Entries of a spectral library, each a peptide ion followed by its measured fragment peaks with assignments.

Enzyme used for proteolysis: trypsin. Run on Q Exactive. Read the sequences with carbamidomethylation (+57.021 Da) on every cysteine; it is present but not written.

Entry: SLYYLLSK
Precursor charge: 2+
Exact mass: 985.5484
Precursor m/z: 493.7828
#mz	intensity	label
110.072	1.1
111.965	1.1
119.050	1.6
120.081	16.3
128.107	5.2
130.087	5.7	y1-NH3
136.076	60.5	imm(Y)
147.113	12.2	y1
173.129	100.0	a2
175.119	1.7
199.108	1.6
199.181	8.1	internal-LL-CO
200.139	1.6
201.124	13.2	b2
216.135	5.6	y2-H2O
227.175	3.0	internal-LL
233.165	1.4
234.145	24.3	y2
249.160	11.2	internal-LY-CO
257.198	11.1
261.159	1.1
272.171	1.2
277.155	8.8	internal-LY
299.139	23.9	internal-YY-CO
314.207	1.7	internal-LLS
327.134	40.2	internal-YY
329.217	1.6	y3-H2O
346.177	1.1	b3-H2O
347.230	15.3	y3
364.186	3.0	b3
390.237	2.0	internal-YLL
440.219	14.0	internal-LYY
459.264	1.7
460.314	11.5	y4
595.391	4.3
623.380	8.1	y5
644.366	1.3
759.394	4.4
786.441	14.6	y6
872.492	1.7
Match confidence: 0.99